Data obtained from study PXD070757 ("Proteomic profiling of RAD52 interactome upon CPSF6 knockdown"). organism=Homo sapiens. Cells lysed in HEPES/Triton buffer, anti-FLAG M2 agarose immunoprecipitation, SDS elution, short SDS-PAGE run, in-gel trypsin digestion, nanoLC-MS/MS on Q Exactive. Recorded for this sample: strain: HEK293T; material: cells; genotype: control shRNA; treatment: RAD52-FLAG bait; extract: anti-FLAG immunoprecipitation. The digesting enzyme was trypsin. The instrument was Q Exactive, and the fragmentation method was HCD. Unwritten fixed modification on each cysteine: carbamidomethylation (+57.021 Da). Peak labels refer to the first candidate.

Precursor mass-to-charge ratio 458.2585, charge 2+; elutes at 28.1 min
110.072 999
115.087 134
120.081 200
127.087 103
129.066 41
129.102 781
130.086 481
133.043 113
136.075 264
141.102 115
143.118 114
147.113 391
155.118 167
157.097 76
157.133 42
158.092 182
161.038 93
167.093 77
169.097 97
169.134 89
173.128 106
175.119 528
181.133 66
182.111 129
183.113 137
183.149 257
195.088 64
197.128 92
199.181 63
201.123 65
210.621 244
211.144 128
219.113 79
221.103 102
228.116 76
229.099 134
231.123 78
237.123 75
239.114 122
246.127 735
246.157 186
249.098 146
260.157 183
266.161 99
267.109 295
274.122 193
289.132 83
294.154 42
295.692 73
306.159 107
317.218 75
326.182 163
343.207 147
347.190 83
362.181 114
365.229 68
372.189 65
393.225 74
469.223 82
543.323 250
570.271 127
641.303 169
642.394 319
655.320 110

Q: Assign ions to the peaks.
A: 175.12 -> y1 +R, 246.16 -> y2 +A, 343.21 -> y3 +P, 543.32 -> y5 +TV, 642.39 -> y6 +V, 274.12 -> b2 +CL, 158.09 -> y1-NH3, 326.18 -> y3-NH3, 133.04 -> a1, 246.13 -> a2

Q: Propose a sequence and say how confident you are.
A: CLVTVPAR 0.99

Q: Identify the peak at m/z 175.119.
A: The ion at m/z 175.119 is y1, corresponding to the last residue (R), charge 1+.